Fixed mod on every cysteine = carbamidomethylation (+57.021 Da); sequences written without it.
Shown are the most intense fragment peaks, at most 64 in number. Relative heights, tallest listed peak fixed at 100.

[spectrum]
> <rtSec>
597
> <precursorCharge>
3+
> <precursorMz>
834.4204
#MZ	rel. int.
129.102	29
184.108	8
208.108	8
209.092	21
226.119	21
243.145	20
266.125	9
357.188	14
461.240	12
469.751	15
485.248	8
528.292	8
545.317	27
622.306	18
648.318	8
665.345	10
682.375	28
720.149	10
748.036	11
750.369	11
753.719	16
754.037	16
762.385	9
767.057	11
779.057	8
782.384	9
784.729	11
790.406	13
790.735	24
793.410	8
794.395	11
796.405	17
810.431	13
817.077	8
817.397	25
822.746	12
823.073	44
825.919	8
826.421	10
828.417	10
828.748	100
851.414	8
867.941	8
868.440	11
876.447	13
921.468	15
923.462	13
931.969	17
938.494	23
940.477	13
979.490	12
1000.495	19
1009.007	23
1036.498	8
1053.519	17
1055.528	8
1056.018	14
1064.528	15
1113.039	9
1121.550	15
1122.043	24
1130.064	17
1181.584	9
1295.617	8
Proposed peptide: NKNQHQTKNLNQDQQHGRKAN [high]
Calculated mass: 2500.2392 Da; Error: +0.1 ppm; Bond coverage: 14 of 20; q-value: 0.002; Organism: Homo sapiens; Measured neutral mass: 2500.239 Da; Peptide ends: one end was not made by the enzyme; Order not fixed by the main ion series: K8-L10, G17-N21
Annotated peaks: parent-NH3+++ at 828.75 | y(6) at 682.38 | y(5) at 545.32 | y(19)-NH3++ isotope at 1122.04 | y(17)++ at 1009.01 | y(8) at 938.49 | b(2)-NH3 at 226.12 | b(2) at 243.15 | y(17)-NH3++ at 1000.50 | b(5) at 622.31 | y(16)-NH3++ at 931.97 | y(20)+++ at 796.41 | y(19)++ at 1130.06 | y(9) at 1053.52 | y(8)++ at 469.75 | y(19)-NH3++ at 1121.55 | y(8)-NH3 at 921.47 | y(18)-NH3++ at 1064.53 | b(3) at 357.19 | y(16)++ at 940.48 | y(7) at 810.43 | y(15)++ at 876.45 | y(8)-NH3++ at 461.24 | b(6) at 750.37 | y(15)-NH3++ isotope at 868.44 | y(14)++ isotope at 826.42 | y(6)-NH3 at 665.35 | parent-H2O+++ at 828.42 | b(13)++ at 782.38 | y(10) at 1181.58 | internal-QH at 266.13 | y(11) at 1295.62 | y(5)-NH3 at 528.29 | y(7)-NH3 at 793.41 | b(4) at 485.25 | y(15)-NH3++ at 867.94 | y(11)++ at 648.32 | b(7) at 851.41 | y(14)++ at 825.92 | y(9)-NH3 at 1036.50

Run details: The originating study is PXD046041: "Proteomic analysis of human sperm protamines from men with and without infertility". The sample under study is from Homo sapiens. Experimental condition: material: sperm; extract: acid-extracted protamines, gel bands of protamine 1 and 2. Digested with chymotrypsin. The mass spectrometer used for acquisition was Orbitrap Fusion Lumos.